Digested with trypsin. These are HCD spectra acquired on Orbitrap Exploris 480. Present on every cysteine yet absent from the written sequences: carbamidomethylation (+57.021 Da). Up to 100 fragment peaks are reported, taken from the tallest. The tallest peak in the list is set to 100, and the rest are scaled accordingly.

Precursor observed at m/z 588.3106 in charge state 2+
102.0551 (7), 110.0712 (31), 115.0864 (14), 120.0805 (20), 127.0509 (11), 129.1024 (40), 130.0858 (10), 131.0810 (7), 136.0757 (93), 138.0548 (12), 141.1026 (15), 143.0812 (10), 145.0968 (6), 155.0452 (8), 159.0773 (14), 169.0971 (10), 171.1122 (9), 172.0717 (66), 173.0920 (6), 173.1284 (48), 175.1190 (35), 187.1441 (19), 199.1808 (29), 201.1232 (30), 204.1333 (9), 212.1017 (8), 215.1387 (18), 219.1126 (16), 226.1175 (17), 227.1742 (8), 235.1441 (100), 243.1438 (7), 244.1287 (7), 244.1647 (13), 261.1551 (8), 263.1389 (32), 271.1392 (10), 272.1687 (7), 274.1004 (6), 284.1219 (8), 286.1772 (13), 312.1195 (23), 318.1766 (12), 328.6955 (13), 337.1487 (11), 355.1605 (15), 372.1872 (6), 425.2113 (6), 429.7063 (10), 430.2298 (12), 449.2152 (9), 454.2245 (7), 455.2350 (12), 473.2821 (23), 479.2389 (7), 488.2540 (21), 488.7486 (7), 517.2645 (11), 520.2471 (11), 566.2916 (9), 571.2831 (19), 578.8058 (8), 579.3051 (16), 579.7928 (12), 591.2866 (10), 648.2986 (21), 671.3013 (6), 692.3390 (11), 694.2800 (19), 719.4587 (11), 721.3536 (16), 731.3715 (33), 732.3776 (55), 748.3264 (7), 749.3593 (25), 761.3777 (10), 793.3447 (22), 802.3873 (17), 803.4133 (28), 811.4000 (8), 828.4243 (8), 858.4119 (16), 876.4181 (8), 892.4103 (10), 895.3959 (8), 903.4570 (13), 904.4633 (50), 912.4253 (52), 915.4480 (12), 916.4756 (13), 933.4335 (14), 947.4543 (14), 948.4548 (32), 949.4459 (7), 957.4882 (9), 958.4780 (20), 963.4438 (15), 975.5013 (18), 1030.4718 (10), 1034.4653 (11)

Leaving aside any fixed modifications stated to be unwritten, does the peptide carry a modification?
Negative.

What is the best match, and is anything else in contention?
TVFGDVERPR
Match probability: 0.98

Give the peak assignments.
y1: 175.1190
y2: 272.1687
y5^2+: 328.6955
y7: 828.4243
y8: 975.5013
y8^2+: 488.2540
b2: 201.1232
y7-NH3: 811.4000
y8-H2O: 957.4882
y8-NH3: 958.4780
a2: 173.1284
precursor-H2O^2+: 579.3051
precursor-NH3^2+: 579.7928
immonium E: 102.0551
immonium F: 120.0805
Another precursor seems to contribute: YVYGTAAMNGK, 2+, precursor 587.78. Ions: y2 204.1333, b2 263.1389, y3 318.1766, y4 449.2152, y7 692.3390, y8 749.3593, y9 912.4253